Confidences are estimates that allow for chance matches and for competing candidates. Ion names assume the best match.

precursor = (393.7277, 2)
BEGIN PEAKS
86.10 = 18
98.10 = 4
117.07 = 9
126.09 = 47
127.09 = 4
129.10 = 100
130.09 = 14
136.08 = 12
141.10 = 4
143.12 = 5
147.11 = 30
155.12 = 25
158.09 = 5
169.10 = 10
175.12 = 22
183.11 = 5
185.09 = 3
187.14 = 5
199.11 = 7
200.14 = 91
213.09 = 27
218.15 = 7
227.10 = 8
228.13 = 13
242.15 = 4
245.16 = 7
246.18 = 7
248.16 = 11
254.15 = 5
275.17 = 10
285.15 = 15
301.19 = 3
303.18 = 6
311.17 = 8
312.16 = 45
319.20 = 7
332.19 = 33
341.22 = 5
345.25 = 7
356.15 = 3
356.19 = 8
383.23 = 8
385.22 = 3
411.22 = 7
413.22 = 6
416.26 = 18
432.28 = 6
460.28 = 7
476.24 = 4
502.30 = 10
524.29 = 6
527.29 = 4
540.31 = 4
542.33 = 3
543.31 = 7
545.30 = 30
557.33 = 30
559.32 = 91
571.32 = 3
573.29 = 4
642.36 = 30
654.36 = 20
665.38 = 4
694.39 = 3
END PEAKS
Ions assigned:
147.11,y1 +K
218.15,y2 +A
332.19,y3 +N
545.30,y5 +NV
242.15,b2 +QL
356.19,b3 +N
129.10,y1-H2O
130.09,y1-NH3
200.14,y2-H2O
86.10,L/I immonium
What it could be:
* QLNVNAK (favoured)

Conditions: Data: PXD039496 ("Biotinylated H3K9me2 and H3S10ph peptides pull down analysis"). The sample comes from Mus musculus. Conditions of this sample: strain: EGFP-SSC cell line; material: spermatogonial stem cell lysate; treatment: H3K9me2 peptide bait; time: 48 h differentiation co-culture; extract: biotin-streptavidin peptide pull-down, on-bead digest. Protease: trypsin. Run on Orbitrap Fusion Lumos. Peaks come from MaxQuant's processed lists, in which most multiply charged fragments are given as 1+.